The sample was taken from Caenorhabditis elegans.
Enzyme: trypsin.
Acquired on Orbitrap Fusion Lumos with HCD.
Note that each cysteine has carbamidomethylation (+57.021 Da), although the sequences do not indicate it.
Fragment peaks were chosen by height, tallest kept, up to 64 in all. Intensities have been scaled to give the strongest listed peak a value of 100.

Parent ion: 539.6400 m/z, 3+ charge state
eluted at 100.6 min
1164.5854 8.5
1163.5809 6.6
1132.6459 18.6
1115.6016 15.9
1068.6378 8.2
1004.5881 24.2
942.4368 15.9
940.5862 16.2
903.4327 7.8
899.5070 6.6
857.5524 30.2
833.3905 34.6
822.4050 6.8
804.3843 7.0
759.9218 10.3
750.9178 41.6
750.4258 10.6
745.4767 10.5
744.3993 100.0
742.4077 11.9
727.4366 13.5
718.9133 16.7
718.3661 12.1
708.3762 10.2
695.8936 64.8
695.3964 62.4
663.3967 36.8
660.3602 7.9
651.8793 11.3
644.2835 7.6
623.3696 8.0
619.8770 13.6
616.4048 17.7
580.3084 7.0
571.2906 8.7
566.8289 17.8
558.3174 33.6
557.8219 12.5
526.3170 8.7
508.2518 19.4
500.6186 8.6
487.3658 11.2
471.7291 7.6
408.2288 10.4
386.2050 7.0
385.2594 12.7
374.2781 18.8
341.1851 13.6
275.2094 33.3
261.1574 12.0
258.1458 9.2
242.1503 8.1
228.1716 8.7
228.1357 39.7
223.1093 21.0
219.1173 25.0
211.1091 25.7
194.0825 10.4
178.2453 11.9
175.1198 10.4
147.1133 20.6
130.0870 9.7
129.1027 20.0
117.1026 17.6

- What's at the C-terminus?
  K, that is, lysine.

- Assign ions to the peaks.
    129.1027 y1-H2O
  130.0870 y1-NH3
  147.1133 y1
  211.1091 b2-NH3
  228.1357 b2
  228.1716 internal VK
  242.1503 internal IQ
  258.1458 internal SGI
  275.2094 y2
  374.2781 y3
  386.2050 internal QSGI
  487.3658 y4
  557.8219 y9-H2O++
  558.3174 y9-NH3++
  566.8289 y9++
  616.4048 y5
  619.8770 y11-CH4SO++
  623.3696 y10++
  651.8793 y11++
  663.3967 y12-CH4SO++
  695.3964 y12++
  695.8936 y12++ 13C
  727.4366 y6-NH3
  750.4258 y13-H2O++
  750.9178 y13-NH3++
  857.5524 y7
  940.5862 y8-CH4SO
  1004.5881 y8
  1132.6459 y9

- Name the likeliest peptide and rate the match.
  VQSGIQM[Oxidation]LQEIVKK
Posterior probability: 99%
Not ruled out: -